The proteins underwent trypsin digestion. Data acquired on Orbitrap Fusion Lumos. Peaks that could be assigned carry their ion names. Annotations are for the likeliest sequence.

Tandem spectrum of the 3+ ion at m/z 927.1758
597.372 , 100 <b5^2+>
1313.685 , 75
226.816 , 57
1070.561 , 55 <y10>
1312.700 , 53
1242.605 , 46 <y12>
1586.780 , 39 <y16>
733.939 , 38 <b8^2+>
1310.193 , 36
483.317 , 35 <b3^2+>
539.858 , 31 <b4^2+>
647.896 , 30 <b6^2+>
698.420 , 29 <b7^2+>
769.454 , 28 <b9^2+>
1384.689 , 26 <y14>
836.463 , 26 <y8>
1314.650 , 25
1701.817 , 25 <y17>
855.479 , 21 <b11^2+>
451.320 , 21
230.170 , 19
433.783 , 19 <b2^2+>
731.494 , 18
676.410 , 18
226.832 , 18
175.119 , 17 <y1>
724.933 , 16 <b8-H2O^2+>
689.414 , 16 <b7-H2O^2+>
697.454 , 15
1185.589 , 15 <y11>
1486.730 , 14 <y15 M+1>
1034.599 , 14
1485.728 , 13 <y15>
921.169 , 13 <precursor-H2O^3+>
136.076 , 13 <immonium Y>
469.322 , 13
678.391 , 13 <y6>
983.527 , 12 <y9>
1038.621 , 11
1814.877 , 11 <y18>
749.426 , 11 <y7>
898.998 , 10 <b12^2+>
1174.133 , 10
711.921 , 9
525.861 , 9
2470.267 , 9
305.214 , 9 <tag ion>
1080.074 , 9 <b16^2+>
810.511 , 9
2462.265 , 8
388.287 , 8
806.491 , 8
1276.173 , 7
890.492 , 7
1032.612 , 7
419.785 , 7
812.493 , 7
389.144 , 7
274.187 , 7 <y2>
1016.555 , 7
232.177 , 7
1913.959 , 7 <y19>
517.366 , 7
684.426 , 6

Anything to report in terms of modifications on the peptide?
The answer is yes: a TMTpro tag on the N-terminus and a TMTpro tag on K2.

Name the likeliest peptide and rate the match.
[TMTpro]-EK[TMTpro]VIDTTAAGDSFSAGYLAVR (confidence 98%)

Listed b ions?
b2, b3, b4, b5, b6, b7, b8, b9, b11, b12 and b16.

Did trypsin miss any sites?
Count: 1. Location: after K2.

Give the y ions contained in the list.
y1, y2, y6, y7, y8, y9, y10, y11, y12, y14, y15, y16, y17, y18 and y19.

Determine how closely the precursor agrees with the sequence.
Theoretical m/z 927.1756; mass error +0.2 ppm.